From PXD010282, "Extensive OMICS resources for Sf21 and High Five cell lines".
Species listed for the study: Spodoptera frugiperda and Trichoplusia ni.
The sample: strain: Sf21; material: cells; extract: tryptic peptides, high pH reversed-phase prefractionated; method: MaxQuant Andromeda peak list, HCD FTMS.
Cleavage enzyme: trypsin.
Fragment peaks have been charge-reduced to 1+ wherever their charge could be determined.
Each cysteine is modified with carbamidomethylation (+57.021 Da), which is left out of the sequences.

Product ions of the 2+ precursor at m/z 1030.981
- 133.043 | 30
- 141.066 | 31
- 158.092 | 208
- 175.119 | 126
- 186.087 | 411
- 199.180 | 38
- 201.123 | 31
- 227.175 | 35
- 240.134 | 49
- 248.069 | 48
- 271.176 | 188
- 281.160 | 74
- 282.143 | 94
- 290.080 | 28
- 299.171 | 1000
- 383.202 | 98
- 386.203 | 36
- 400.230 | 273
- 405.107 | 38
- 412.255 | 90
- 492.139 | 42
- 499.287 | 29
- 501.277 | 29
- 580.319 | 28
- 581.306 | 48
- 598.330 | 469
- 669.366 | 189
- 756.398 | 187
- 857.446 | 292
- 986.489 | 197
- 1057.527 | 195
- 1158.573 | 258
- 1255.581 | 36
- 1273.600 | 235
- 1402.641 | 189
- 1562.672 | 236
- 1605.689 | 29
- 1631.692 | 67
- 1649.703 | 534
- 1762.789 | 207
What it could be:
- NALLSCEDTAETSAPTPQR (99%)
Mods: only the fixed ones
Theoretical neutral mass: 2059.9480 Da
Intensity explained: 98%
Backbone bonds with an ion: 16 of 18
Protein: Dymeclin (LOC118279635, A0A9R0E553)
Location: 350-368
Taxon: Spodoptera frugiperda
Precursor neutral mass: 2059.947 Da
Assignments: imm C(cam) = 133.043, a2 = 158.092, y1 = 175.119, b2 = 186.087, int LL-CO = 199.180, int LS = 201.123, int LL = 227.175, int SC = 248.069, a3 = 271.176, b3-H2O = 281.160, b3-NH3 = 282.143, int CE = 290.080, b3 = 299.171, y3-NH3 = 383.202, y3 = 400.230, int CED = 405.107, b4 = 412.255, int SCED = 492.139, b5 = 499.287, y4 = 501.277, y5-H2O = 580.319, y5-NH3 = 581.306, y5 = 598.330, y6 = 669.366, y7 = 756.398, y8 = 857.446, y9 = 986.489, y10 = 1057.527, y11 = 1158.573, y12-H2O = 1255.581, y12 = 1273.600, y13 = 1402.641, y14 = 1562.672, y15-H2O = 1631.692, y15 = 1649.703, y16 = 1762.789